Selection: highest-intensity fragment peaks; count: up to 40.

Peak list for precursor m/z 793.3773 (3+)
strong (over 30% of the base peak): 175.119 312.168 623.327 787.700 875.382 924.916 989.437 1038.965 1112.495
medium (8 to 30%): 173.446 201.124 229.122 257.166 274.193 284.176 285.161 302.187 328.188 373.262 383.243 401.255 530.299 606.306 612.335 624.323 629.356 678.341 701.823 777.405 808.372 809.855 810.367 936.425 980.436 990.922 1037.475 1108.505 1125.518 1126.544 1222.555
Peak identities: 175.119: y1 +R, 623.327: y4 +YRE, 312.168: y4^2+, 1125.518: y9, 701.823: y11^2+ +YN, 809.855: y13^2+ +SE, 875.382: y14^2+ +M, 924.916: y15^2+ +V, 989.437: y16^2+ +E, 1038.965: y17^2+ +V, 1112.495: y18^2+ +F, 302.187: b2 +[Delta:H(2)C(2)]-KF, 401.255: b3 +V, 530.299: b4 +E, 606.306: y4-NH3, 936.425: y7-NH3, 1037.475: y8-NH3, 1108.505: y9-NH3, 1222.555: y10-NH3, 980.436: y16-H2O^2+, 284.176: b2-H2O, 285.161: b2-NH3, 383.243: b3-H2O, 612.335: b5-NH3, 274.193: a2, 373.262: a3, 787.700: parent-NH3^3+, 328.188: internal-VEV
ID: [Delta:H(2)C(2)]-KFVEVMSEYNATQSDYRER 0.90
Error: +3.9 ppm | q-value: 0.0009 | Protein match: Syntaxin-1A (Stx1a, O35526) | Taxon: Mus musculus | Observed mass: 2377.110 Da

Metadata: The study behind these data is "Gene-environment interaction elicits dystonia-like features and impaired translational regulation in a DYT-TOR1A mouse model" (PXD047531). Source organism: Mus musculus. Sample details: material: cerebral cortex; treatment: naive (no nerve injury); fraction: 5. enzyme=trypsin. The instrument was Orbitrap Fusion, and the fragmentation method was HCD.